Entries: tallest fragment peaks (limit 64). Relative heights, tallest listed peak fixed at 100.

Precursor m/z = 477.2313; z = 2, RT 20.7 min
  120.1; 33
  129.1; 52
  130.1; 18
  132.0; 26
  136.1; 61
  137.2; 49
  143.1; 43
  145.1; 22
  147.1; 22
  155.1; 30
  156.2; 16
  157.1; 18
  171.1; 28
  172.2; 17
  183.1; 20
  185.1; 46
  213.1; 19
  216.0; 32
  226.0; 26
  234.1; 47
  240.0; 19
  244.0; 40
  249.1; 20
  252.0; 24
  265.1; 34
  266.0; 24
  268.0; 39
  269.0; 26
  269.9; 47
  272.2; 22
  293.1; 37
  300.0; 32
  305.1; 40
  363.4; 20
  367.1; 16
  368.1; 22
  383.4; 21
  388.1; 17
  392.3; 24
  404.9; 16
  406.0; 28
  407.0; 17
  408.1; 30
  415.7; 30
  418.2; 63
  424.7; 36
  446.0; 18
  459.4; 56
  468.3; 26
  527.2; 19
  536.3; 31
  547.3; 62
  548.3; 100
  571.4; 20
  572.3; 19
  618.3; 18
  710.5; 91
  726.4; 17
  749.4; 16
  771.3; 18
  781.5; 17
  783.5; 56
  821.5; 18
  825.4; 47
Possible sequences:
* [+57.0215]-ADYEIASK [moderate, 70%]
* AD[+57.0215]YEIASK [very weak, 15%]
These differ only in where the modification sits.
Observed mass: 952.448 Da
Fragment annotation (top candidate): 147.1 y1, 234.1 y2, 305.1 y3, 418.2 y4, 547.3 y5, 710.5 y6, 825.4 y7, 129.1 b1, 244.0 b2, 536.3 b4, 226.0 b2-H2O, 216.0 a2, 468.3 parent-H2O++, 136.1 Imm-Y

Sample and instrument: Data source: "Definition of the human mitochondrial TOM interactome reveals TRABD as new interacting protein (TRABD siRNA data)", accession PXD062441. Species sampled: Homo sapiens. Sample details: strain: HEK293 Flp-In T-REx; material: whole cell lysate; medium: SILAC DMEM high glucose with 10% dialyzed FBS; time: 72 h after siRNA transfection; silac mix: TRABD siRNA versus non-targeting siRNA. Digestion protease: trypsin. Note that the data were acquired on Orbitrap Ascend with HCD fragmentation. Expect fragment mass errors of up to 0.5 m/z.